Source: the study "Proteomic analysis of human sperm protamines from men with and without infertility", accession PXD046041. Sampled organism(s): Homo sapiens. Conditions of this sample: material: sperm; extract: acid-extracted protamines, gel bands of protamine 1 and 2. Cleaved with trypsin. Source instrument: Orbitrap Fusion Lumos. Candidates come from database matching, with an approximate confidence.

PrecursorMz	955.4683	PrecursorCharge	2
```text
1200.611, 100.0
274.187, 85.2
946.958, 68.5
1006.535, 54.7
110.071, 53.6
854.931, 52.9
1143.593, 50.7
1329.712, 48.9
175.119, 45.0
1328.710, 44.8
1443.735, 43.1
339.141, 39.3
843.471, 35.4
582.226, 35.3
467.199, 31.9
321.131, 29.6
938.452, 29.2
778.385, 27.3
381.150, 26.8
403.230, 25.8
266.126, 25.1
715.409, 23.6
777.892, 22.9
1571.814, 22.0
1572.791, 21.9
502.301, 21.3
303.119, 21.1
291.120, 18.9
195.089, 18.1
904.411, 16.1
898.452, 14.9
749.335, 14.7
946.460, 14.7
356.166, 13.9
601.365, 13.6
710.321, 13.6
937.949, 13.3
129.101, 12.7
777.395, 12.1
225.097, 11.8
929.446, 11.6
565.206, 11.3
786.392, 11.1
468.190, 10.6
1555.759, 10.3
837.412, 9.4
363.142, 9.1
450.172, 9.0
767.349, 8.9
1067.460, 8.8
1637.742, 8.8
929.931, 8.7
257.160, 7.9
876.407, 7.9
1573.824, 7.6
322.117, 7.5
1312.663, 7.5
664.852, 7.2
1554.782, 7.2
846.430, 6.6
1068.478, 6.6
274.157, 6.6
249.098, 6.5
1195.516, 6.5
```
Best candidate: NSHQN[+0.9840]KGHYQNVVEVR
Match confidence: confident
Other possibilities: none close
Formula: C80H124N28O27
Theoretical neutral mass: 1908.9191 Da
Mass error: +1.6 ppm
Matched intensity: 82%
Species: Homo sapiens
Residues whose order the peaks leave open: none
What each peak is:
ion	m/z
imm(H)	110.071
y1	175.119
internal-GH	195.089
internal-SH	225.097
y2-NH3	257.160
internal-HQ	266.126
y2	274.187
b3-H2O	321.131
b3-NH3	322.117
b3	339.141
internal-HQN[+0.9840]	381.150
y3	403.230
b4-NH3	450.172
b4	467.199
y4	502.301
b5-NH3	565.206
b5	582.226
y5	601.365
y11++	664.852
b6	710.321
y6	715.409
b7-H2O	749.335
b7	767.349
y13-H2O++	777.395
y13-NH3++	777.892
y13++	786.392
y7	843.471
y14++	854.931
a8	876.407
y15++	898.452
b8	904.411
precursor-H2O++	946.460
precursor-NH3++	946.958
y8	1006.535
b9	1067.460
y9	1143.593
b10	1195.516
y10	1200.611
y11	1328.710
y11 13C	1329.712
y12	1443.735
y13-NH3	1554.782
y13	1571.814